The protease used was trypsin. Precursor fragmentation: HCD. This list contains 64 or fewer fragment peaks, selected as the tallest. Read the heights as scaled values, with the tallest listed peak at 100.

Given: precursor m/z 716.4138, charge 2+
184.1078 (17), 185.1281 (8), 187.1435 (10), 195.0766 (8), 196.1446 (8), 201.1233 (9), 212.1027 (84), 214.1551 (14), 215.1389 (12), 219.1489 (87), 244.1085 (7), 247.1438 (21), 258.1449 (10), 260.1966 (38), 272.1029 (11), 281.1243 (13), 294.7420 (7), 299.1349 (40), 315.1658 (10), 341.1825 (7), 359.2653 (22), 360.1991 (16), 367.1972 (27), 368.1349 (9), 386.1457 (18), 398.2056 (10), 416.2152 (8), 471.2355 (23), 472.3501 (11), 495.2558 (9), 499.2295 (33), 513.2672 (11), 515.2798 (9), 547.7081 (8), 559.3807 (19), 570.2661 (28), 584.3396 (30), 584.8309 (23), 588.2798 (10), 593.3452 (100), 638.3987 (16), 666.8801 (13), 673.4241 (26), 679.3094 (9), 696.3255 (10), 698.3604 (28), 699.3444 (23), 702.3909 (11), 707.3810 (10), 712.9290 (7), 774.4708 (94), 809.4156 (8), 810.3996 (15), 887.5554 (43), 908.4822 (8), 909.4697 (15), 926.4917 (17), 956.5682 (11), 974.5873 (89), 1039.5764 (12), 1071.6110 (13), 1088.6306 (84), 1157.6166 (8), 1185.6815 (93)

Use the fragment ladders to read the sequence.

In neutral form, the 2+ precursor at m/z 716.4138 has a mass of 1430.813 Da.

y series, read from the C-terminus, beginning at water plus a proton (19.018):
y2 260.1966: +241.1788 = a gap that fits K + L/I (order open)
y3 359.2653: +99.0687 = V
y4 472.3501: +113.0848 = L/I
y5 559.3807: +87.0306 = S
y6 673.4241: +114.0434 = N
y7 774.4708: +101.0467 = T
y8 887.5554: +113.0846 = L/I
y9 974.5873: +87.0319 = S
y10 1088.6306: +114.0433 = N
y11 1185.6815: +97.0509 = P
Whole peptide (MH+) minus the last y ion: 246.14 = a gap that fits F + V (order open)

These singly charged ions give only part of the sequence: [246.14 Da]PNSLTNSLV[241.1788 Da]. L is written for L/I.

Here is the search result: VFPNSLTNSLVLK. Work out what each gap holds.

VF weighs 246.137, for the gap of 246.14.
LK weighs 241.179, for the gap of 241.1788.
Total: 1430.813 Da calculated, 1430.813 Da from the precursor.

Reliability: secure, 99%
What each peak is: 184.1078 int(PN-CO), 187.1435 int(LT-CO), 201.1233 int(SL), 212.1027 int(PN), 215.1389 int(LT), 219.1489 a2, 247.1438 b2, 260.1966 y2, 281.1243 int(PNS-H2O), 299.1349 int(PNS), 315.1658 int(NSL), 359.2653 y3, 416.2152 int(NSLT), 472.3501 y4, 513.2672 int(PNSLT), 559.3807 y5, 584.3396 y11-H2O(2+), 584.8309 y11-NH3(2+), 593.3452 y11(2+), 666.8801 y12(2+), 673.4241 y6, 774.4708 y7, 887.5554 y8, 956.5682 y9-H2O, 974.5873 y9, 1071.6110 y10-NH3, 1088.6306 y10, 1185.6815 y11